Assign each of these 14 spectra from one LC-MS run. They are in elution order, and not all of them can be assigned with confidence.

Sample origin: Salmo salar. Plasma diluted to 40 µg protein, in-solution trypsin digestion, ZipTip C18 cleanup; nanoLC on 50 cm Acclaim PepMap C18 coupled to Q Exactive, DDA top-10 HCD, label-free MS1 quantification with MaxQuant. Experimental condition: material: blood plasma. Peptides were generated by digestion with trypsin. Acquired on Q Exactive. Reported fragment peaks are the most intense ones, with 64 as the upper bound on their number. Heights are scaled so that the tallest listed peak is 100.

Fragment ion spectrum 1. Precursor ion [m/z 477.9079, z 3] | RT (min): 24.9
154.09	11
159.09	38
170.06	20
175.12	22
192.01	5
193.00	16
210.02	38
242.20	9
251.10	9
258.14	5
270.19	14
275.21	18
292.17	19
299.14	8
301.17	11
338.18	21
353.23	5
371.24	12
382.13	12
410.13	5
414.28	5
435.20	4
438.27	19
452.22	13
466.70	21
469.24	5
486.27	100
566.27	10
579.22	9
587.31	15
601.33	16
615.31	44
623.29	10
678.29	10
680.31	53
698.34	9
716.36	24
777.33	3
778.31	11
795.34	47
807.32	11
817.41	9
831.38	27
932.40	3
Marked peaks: 275.21: y2, 301.17: y4 2+, 438.27: y3, 601.33: y4, 615.31: b5, 698.34: b6-H2O, 716.36: b6, 817.41: y6, 831.38: b7
Sequences that fit:
- (+27.99)-KITDETDYYKK (confidence 35%)
- K(+27.99)ITDETDYYKK (confidence 30%)
- KIT(+27.99)DETDYYKK (confidence 15%)
Precursor neutral mass: 1430.702 Da

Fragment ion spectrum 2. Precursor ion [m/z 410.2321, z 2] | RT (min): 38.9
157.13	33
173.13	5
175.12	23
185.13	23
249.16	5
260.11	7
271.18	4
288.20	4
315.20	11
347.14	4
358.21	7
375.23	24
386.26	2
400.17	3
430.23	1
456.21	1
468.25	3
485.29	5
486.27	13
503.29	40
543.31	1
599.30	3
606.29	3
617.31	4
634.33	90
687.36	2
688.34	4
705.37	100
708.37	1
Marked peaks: 157.13: a2, 175.12: y1, 185.13: b2, 260.11: MQ internal, 271.18: y2-NH3, 288.20: y2, 347.14: MQS internal, 358.21: y3-NH3, 375.23: y3, 485.29: y4-H2O, 486.27: y4-NH3, 503.29: y4, 617.31: y5-NH3, 634.33: y5
Sequences that fit:
- ALMQSLR at M+1 (confidence 70%)
- LAMQSLR at M+1 (confidence 30%)
Precursor neutral mass: 818.450 Da (M+1 peak)

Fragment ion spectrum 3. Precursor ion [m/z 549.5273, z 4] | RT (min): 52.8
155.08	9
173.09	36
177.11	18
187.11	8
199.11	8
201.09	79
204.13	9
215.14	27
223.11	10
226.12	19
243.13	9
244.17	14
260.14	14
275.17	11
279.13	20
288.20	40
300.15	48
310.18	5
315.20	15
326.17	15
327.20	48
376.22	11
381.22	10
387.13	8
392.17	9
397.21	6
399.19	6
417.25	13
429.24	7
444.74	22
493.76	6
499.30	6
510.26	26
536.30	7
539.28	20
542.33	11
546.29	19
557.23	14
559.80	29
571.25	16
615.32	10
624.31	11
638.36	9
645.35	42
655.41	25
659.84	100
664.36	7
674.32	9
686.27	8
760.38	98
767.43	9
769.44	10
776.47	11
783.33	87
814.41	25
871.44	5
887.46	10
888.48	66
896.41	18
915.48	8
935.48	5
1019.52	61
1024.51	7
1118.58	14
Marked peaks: 199.11: y3 2+, 215.14: a2, 243.13: b2, 310.18: y2, 392.17: y6 2+, 397.21: y3, 557.23: y4, 686.27: y5, 783.33: y6, 887.46: y15-H2O 2+, 896.41: y7, 1024.51: y8
Sequences that fit:
- IEC(+57.02)SKPEVLNKLPEC(+57.02)SYK at M+1 (confidence 85%)
Backbone bonds with an ion: 8 of 17 | Protein: EGF-like domain-containing protein (LOC106606371, A0A1S3S0Q1) | Protein positions: 371-388 | Precursor neutral mass: 2194.080 Da (M+1 peak) | Order taken from the database: I1-E2, C3-N10, Y17-K18

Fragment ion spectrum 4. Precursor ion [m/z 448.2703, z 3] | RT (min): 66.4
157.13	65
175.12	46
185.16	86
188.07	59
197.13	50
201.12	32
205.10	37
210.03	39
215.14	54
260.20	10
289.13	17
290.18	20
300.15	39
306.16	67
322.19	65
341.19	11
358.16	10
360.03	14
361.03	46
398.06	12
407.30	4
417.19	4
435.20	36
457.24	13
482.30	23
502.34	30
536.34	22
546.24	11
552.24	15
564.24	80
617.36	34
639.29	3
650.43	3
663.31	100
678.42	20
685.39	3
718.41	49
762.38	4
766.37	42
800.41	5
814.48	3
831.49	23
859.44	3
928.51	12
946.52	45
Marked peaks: 185.16: a2, 260.20: y2, 300.15: AID internal, 502.34: y4, 617.36: y5, 718.41: y6, 831.49: y7, 928.51: y8-H2O, 946.52: y8
Sequences that fit:
- LVAIDLTN(+0.98)NKLK (confidence 95%)
Backbone bonds with an ion: 6 of 11 | Precursor neutral mass: 1341.789 Da | Order taken from the database: L1-I4, N9-K10, L11-K12

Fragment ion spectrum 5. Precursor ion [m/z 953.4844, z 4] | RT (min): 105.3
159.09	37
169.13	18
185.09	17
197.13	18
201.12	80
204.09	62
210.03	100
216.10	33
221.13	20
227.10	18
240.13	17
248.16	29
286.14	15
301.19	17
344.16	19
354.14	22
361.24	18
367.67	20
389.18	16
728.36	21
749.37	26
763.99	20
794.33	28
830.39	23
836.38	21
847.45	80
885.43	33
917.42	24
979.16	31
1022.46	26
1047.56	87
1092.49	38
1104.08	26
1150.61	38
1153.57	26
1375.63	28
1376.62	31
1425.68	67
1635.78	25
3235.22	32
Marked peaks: 159.09: imm. W, 216.10: b2, 248.16: y2, 344.16: b3, 361.24: y3, 847.45: y7, 885.43: b8, 1022.46: b9, 1047.56: y9, 1150.61: y20 2+
Sequences that fit:
- TNQQGAVWHDFNLPN(+0.98)LDRDITVEVTVDDQKITK (confidence 45%)
- TNQQGAVWHDFNLPNLDRDITVEVTVDDQKITK at M+1 (confidence 40%)
Protein: Complement C4 (LOC106573398, A0ABM3EVL7) | Protein positions: 412-444 | Precursor neutral mass: 3809.908 Da

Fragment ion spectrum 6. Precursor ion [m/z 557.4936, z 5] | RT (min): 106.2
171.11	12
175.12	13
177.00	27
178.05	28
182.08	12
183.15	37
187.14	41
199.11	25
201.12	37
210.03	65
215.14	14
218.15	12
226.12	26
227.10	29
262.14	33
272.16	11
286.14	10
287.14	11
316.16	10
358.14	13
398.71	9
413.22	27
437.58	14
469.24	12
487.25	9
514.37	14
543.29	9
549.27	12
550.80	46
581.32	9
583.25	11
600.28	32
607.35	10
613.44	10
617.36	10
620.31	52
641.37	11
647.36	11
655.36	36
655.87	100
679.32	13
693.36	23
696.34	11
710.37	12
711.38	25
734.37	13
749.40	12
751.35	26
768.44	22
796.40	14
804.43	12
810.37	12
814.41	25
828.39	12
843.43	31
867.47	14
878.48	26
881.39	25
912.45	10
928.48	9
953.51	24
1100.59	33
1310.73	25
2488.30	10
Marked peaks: 171.11: IG internal, 175.12: y1, 187.14: IT-CO internal, 199.11: PE-CO internal, 215.14: IT internal, 226.12: b2-NH3, 227.10: PE internal, 272.16: TIG internal, 286.14: GID internal, 358.14: PEM internal, 398.71: b7-H2O 2+, 413.22: y3, 437.58: y11 3+, 469.24: b4, 487.25: EPIF internal, 543.29: PIFNA internal, 550.80: y9 2+, 583.25: b5-NH3, 600.28: b5, 607.35: y10 2+, 647.36: y11-NH3 2+, 655.36: y5, 655.87: y11 2+, 696.34: b6-NH3, 711.38: y12-H2O 2+, 768.44: y6, 796.40: b7-H2O, 814.41: b7, 843.43: y14 2+, 928.48: y16 2+, 953.51: y8, 1100.59: y9, 1310.73: y11
Sequences that fit:
- KNPEMITIGIDMEPIFNAINKHTR at M+1 (confidence 99%)
Backbone bonds with an ion: 13 of 23 | Protein: Apolipoprotein B-100 (LOC106571178, A0A1S3M854) | Protein positions: 2676-2699 | Precursor neutral mass: 2782.432 Da (M+1 peak) | Order taken from the database: K1-E4, I6-T7, G9-I10, D11-E13, N17-A18, N20-K21, H22-T23

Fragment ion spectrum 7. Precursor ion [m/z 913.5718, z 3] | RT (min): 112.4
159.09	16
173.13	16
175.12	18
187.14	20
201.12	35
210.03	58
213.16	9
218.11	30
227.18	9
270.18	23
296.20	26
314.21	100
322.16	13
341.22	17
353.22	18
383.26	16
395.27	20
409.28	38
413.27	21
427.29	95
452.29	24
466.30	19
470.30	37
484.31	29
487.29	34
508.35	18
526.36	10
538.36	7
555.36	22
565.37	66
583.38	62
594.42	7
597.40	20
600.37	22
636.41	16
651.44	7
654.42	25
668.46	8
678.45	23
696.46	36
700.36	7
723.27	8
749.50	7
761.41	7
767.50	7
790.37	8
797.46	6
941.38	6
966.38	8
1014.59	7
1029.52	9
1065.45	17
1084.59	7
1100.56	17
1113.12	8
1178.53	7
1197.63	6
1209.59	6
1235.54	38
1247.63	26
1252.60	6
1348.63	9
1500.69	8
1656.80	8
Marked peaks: 175.12: y1, 227.18: b2, 296.20: b3-H2O, 314.21: b3, 409.28: b4-H2O, 427.29: b4
Sequences that fit:
- ILSITVALLIAHSSAIIRIPLHKTR at M+2 (confidence 40%)
Precursor neutral mass: 2737.694 Da (M+2 peak)

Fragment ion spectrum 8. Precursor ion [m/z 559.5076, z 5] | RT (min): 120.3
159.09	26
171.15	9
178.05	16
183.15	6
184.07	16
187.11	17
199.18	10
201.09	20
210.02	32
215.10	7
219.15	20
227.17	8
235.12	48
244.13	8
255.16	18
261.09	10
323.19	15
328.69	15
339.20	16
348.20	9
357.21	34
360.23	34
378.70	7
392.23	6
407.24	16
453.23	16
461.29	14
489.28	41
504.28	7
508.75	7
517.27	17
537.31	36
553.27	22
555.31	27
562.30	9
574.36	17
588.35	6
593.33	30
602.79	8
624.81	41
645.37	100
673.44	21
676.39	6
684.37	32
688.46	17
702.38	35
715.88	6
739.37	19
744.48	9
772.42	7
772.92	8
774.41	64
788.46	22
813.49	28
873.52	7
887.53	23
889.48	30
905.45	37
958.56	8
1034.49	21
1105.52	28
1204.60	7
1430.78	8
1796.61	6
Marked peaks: 187.11: VD-CO internal, 199.18: LL-CO internal, 201.09: AE internal, 215.10: VD internal, 227.17: LL internal, 235.12: PH internal, 244.13: b2, 261.09: EM internal, 323.19: y6 2+, 339.20: b3-H2O, 348.20: PHL internal, 357.21: b3, 360.23: y3, 378.70: y7-H2O 2+, 392.23: b7-H2O 2+, 453.23: y8 2+, 461.29: PHLL internal, 489.28: y4, 508.75: y9-H2O 2+, 537.31: b5-H2O, 553.27: y10 2+, 555.31: b5, 588.35: y5, 593.33: y16 3+, 602.79: y11 2+, 645.37: y6, 673.44: PHLLLV internal, 684.37: b6-H2O, 702.38: b6, 715.88: y13 2+, 772.42: y14 2+, 772.92: y14 2+ iso1, 774.41: y7, 889.48: y16 2+, 905.45: y8, 1034.49: y9, 1105.52: y10, 1204.60: y11
Sequences that fit:
- DKLPTFVDVPHLLLVAEMEGVEGRK at M+1 (confidence 99%)
Backbone bonds with an ion: 16 of 24 | Protein: Complement C4 (LOC106573398, A0ABM3EVL7) | Protein positions: 90-114 | Precursor neutral mass: 2792.502 Da (M+1 peak) | Order taken from the database: D1-K2, P4-T5, V7-V9, P10-H11, G23-K25

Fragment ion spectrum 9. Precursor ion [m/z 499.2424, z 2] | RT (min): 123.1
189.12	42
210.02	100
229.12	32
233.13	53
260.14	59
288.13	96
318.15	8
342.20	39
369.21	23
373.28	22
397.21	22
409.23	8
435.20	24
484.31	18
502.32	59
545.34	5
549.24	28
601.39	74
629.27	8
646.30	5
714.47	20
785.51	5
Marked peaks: 189.12: y2, 260.14: a2, 288.13: b2, 318.15: PYG internal, 435.20: b3, 549.24: b4, 629.27: b5-NH3, 646.30: b5
Sequences that fit:
- TWFNPYGL (confidence 98%)
Backbone bonds with an ion: 5 of 7 | Protein: Apolipoprotein Ea (apoea, A0A1S3M355) | Protein positions: 250-257 | Precursor neutral mass: 996.470 Da | Termini: one end was not made by the enzyme | Order taken from the database: T1-W2, G7-L8

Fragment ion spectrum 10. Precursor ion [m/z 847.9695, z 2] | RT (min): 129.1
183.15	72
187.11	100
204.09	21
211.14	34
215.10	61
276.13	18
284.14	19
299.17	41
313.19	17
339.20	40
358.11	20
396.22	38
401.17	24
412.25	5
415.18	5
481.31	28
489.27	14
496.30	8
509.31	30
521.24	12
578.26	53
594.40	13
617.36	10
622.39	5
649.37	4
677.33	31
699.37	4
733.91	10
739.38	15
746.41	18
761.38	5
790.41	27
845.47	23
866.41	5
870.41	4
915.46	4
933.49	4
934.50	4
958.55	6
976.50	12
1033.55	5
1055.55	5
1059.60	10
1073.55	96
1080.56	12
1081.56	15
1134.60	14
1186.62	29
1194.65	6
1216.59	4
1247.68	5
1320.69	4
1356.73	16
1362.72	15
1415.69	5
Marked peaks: 183.15: a2, 187.11: y2-NH3, 211.14: b2, 284.14: PW internal, 299.17: IQG internal, 339.20: b3, 396.22: b4, 412.25: IQGL internal, 481.31: a5, 509.31: b5, 521.24: y5, 578.26: y6, 594.40: a6, 622.39: b6, 677.33: y7, 790.41: y8, 976.50: y9, 1073.55: y10, 1186.62: y11, 1356.73: y13
Sequences that fit:
- PIQGLLPWLVGGEMGK (confidence 99%)
Backbone bonds with an ion: 10 of 15 | Protein: Vitamin K-dependent protein C (proc, A0A1S3LUK3) | Protein positions: 186-201 | Precursor neutral mass: 1693.924 Da | Order taken from the database: P1-I2, G12-K16

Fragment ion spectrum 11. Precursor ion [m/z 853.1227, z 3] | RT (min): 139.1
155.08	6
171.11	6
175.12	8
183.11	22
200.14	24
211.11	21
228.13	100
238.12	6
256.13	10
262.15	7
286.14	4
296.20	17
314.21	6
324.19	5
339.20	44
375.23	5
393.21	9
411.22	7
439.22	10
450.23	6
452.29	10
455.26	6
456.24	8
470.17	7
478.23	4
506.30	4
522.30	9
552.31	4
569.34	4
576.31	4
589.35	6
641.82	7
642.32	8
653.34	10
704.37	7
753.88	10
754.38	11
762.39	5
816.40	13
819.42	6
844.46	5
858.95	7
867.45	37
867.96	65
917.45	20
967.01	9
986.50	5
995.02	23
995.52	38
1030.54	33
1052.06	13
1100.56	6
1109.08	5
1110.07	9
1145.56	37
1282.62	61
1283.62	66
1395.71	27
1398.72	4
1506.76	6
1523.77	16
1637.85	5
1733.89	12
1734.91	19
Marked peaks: 155.08: GP internal, 171.11: LG internal, 175.12: y1, 200.14: a2, 211.11: b2-NH3, 228.13: b2, 238.12: GPT-H2O internal, 256.13: GPT internal, 262.15: y2, 286.14: N(+0.98)LG internal, 324.19: b3-NH3, 339.20: PIQ internal, 375.23: y3, 439.22: b4-NH3, 452.29: PIQI internal, 456.24: b4, 522.30: y4, 552.31: b5-NH3, 589.35: PIQIH internal, 641.82: y10 2+, 642.32: y10 2+ iso1, 653.34: y5, 704.37: PIQIHD internal, 753.88: y12-NH3 2+, 754.38: y12-NH3 2+ iso1, 762.39: y12 2+, 816.40: y6, 858.95: y14-NH3 2+, 867.45: y14 2+, 867.96: y14 2+ iso1, 917.45: y7, 986.50: y17-NH3 2+, 995.02: y17 2+, 995.52: y17 2+ iso1, 1030.54: y8, 1100.56: y19-NH3 2+, 1109.08: y19 2+, 1145.56: y9, 1282.62: y10, 1283.62: y10 iso1, 1395.71: y11, 1523.77: y12, 1733.89: y14
Sequences that fit:
- INLN(+0.98)LGPTPIQIHDLTYMFLSR (confidence 80%)
Precursor neutral mass: 2556.346 Da

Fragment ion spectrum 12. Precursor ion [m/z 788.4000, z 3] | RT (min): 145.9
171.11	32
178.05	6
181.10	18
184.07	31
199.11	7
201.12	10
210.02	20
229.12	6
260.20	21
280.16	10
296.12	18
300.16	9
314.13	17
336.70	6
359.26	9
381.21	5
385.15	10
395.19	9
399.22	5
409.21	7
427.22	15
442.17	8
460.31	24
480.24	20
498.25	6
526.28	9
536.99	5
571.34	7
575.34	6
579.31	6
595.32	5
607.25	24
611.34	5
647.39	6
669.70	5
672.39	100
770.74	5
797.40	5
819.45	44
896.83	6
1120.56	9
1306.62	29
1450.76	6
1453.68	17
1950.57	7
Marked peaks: 171.11: b2, 181.10: PT-H2O internal, 199.11: PT internal, 201.12: TV internal, 229.12: VE internal, 260.20: y2, 296.12: PDT-H2O internal, 300.16: b3, 314.13: PDT internal, 336.70: y6 2+, 359.26: y3, 427.22: EPTV internal, 460.31: y4, 480.24: b5-H2O, 498.25: b5, 526.28: PDTVL internal, 575.34: y5, 579.31: b6-H2O, 611.34: PTVEAL internal, 672.39: y6, 797.40: b8, 819.45: y7, 1120.56: y10, 1306.62: y12, 1453.68: y13
Sequences that fit:
- GLEPTVEALFGEN(-17.03)GFFPDTVLK (confidence 70%)
Precursor neutral mass: 2362.178 Da

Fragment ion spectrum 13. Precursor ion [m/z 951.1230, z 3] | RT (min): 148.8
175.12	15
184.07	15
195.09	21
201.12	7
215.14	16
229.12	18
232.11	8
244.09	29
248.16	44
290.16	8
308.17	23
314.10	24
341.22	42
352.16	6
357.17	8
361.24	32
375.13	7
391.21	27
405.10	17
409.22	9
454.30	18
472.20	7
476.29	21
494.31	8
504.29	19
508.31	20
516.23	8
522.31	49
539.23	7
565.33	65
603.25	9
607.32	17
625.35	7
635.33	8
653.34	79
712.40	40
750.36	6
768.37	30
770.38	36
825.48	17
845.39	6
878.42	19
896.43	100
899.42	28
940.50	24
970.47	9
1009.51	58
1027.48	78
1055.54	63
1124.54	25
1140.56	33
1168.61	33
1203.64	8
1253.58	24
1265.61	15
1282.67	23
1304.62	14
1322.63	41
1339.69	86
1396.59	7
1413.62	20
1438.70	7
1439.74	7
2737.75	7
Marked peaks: 195.09: b2, 201.12: ID-CO internal, 215.14: IT internal, 229.12: ID internal, 244.09: N(+0.98)Q internal, 248.16: y2, 290.16: b3-H2O, 308.17: b3, 352.16: FGF internal, 357.17: N(+0.98)QI internal, 361.24: y3, 375.13: MN(+0.98)Q internal, 391.21: b4-H2O, 405.10: DEC(+57.02) internal, 409.22: b4, 472.20: N(+0.98)QID internal, 494.31: a5, 504.29: b5-H2O, 508.31: y4, 522.31: b5, 565.33: y5, 625.35: a6, 635.33: b6-H2O, 653.34: b6, 712.40: y6, 750.36: b7-H2O, 768.37: b7, 825.48: y7, 878.42: b8-H2O, 896.43: b8, 940.50: y8, 1009.51: b9, 1055.54: y9, 1124.54: b10, 1253.58: b11, 1282.67: y11, 1339.69: y12, 1396.59: b12-NH3, 1413.62: b12
Sequences that fit:
- HGITIMN(+0.98)QIDEC(+57.02)VGNLDDLFGFLTK (confidence 99%)
Backbone bonds with an ion: 21 of 24 | Protein: Alpha-globin (Q91990) | Protein positions: 60-84 | Precursor neutral mass: 2850.347 Da | Order taken from the database: H1-G2, N15-L16, T24-K25

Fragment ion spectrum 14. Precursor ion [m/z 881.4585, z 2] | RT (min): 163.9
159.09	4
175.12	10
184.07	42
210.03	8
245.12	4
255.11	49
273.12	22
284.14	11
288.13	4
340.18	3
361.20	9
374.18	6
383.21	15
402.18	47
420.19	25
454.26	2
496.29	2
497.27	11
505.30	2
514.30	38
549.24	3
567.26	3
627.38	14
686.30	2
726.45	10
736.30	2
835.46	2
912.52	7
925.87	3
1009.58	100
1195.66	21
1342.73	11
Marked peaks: 159.09: imm. W, 175.12: y1, 245.12: a3, 255.11: b3-H2O, 273.12: b3, 284.14: WP internal, 340.18: PLE internal, 383.21: PWV internal, 402.18: b4-H2O, 420.19: b4, 496.29: y4-H2O, 497.27: y4-NH3, 505.30: y8 2+, 514.30: y4, 549.24: b5-H2O, 567.26: b5, 627.38: y5, 726.45: y6, 912.52: y7, 1009.58: y8, 1195.66: y9, 1342.73: y10
Sequences that fit:
- (+43.01)-AGTFFWPWVIPLER (confidence 85%)
Backbone bonds with an ion: 9 of 13 | Precursor neutral mass: 1760.902 Da | Order taken from the database: A1-T3, P11-E13